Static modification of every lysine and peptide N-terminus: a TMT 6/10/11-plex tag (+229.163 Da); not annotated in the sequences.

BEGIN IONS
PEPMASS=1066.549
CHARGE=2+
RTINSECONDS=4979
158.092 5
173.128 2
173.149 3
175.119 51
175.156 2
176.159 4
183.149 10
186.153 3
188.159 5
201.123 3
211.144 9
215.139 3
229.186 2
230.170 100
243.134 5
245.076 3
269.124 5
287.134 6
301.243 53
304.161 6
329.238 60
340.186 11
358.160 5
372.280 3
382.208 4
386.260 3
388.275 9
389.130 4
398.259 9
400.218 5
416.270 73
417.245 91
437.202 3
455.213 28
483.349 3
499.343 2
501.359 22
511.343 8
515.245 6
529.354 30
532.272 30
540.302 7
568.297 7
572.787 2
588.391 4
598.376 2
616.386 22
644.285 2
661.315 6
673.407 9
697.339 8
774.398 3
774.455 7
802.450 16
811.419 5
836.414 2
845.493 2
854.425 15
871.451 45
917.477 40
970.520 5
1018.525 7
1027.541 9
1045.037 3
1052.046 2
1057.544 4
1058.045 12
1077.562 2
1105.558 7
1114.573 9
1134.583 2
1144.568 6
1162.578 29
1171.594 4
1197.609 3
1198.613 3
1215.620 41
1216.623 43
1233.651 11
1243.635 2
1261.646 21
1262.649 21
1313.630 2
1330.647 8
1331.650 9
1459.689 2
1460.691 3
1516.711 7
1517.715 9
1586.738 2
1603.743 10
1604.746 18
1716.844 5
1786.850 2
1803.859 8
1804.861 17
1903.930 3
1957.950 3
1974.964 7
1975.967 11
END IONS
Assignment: VSISGEDTSGVPLEDLER
Reliability: very strong
Modified residues: only the fixed ones
Molecular formula: C87[13C]4H151N22[15N]O35
Share of listed intensity explained: 91%
Cleavages seen: 17 of 17
Measured neutral mass: 2131.083 Da
Residues whose order the peaks leave open: none
Fragment matches:
175.119: y1 +R
304.161: y2 +E
417.245: y3 +L
532.272: y4 +D
661.315: y5 +E
774.398: y6 +L
871.451: y7 +P
970.520: y8 +V
1027.541: y9 +G
1114.573: y10 +S
1215.620: y11 +T
1330.647: y12 +D
1459.689: y13 +E
1516.711: y14 +G
1603.743: y15 +S
1803.859: y17 +SI
329.238: b1 +V
416.270: b2 +S
529.354: b3 +I
616.386: b4 +S
673.407: b5 +G
802.450: b6 +E
917.477: b7 +D
1018.525: b8 +T
1105.558: b9 +S
1162.578: b10 +G
1261.646: b11 +V
158.092: y1-NH3
287.134: y2-NH3
400.218: y3-NH3
515.245: y4-NH3
644.285: y5-NH3
854.425: y7-NH3
1197.609: y11-H2O
1313.630: y12-NH3
398.259: b2-H2O
511.343: b3-H2O
598.376: b4-H2O
1144.568: b10-H2O
1243.635: b11-H2O
301.243: a1
388.275: a2
501.359: a3
588.391: a4
774.455: a6
1077.562: a9
1134.583: a10
1233.651: a11
1057.544: p-H2O^2
1058.045: p-NH3^2
173.128: int(SI-CO)
183.149: int(PL-CO)
201.123: int(SI)
211.144: int(PL)
215.139: int(LE-CO)
243.134: int(LE)
245.076: int(ED)
340.186: int(PLE)
358.160: int(LED)
389.130: int(SGED)
455.213: int(PLED)
568.297: int(PLEDL)
697.339: int(PLEDLE)
230.170: cleaved tag
1198.613: y11-H2O 13C
1216.623: y11 13C
1262.649: b11 13C
1331.650: y12 13C
1460.691: y13 13C
1517.715: y14 13C
1604.746: y15 13C

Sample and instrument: Species of origin: Drosophila melanogaster. The study asks how the skeletal muscle proteome of Drosophila changes with age, as part of work on the ubiquitin-conjugating enzyme UBE2D/eff in proteostasis. Thoraces from young (1-week) and old (8-week) male w1118 flies (5 biological replicates each) were TMT-labelled, pooled and fractionated, so every run holds all samples. The sample: run type: fraction series; strain: w1118; material: thorax (skeletal muscle), male; mixed conditions: age 1 week and 8 weeks; fraction: 2. The digest was prepared with trypsin. Peptides were fragmented with HCD and the spectra were recorded on Orbitrap Fusion.